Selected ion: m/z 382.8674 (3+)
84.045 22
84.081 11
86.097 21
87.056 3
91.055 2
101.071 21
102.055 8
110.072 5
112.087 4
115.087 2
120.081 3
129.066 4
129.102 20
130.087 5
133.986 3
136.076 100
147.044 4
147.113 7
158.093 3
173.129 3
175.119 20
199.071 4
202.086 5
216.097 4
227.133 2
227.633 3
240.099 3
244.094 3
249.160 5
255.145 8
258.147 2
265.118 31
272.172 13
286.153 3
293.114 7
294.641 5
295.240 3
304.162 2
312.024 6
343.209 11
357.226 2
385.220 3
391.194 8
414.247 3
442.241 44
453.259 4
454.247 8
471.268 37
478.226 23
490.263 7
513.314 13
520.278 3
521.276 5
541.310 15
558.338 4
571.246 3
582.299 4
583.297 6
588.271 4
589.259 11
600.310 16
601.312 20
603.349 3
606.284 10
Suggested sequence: REVGVQSSER
Chance of being right: 0.99
Competing matches: n/a
Mods: none
Formula: C45H79N17O18
Intensity explained: 35%
Backbone bonds with an ion: 8 of 9
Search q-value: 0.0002
Source protein: Nuclear speckle splicing regulatory protein 1 (NSRP1, Q9H0G5)
Protein's organism: Homo sapiens
Observed mass: 1145.580 Da
Stretches of unproven order: R1-E2
Interpreted peaks: 175.119 y1; 304.162 y2; 391.194 y3; 478.226 y4; 606.284 y5; 286.153 b2; 385.220 b3; 442.241 b4; 541.310 b5; 158.093 y1-NH3; 588.271 y5-H2O; 589.259 y5-NH3; 294.641 y5-H2O 2+; 357.226 a3; 414.247 a4; 513.314 a5; 84.045 imm(E-H2O); 101.071 imm(Q); 102.055 imm(E); 112.087 imm(R-NH3)

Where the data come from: Species: Homo sapiens. The sample: treatment: bait: biotinylated LINC00955 RNA probe. Proteins were proteolysed with trypsin. Mass spectrometer Q Exactive HF, fragmentation HCD.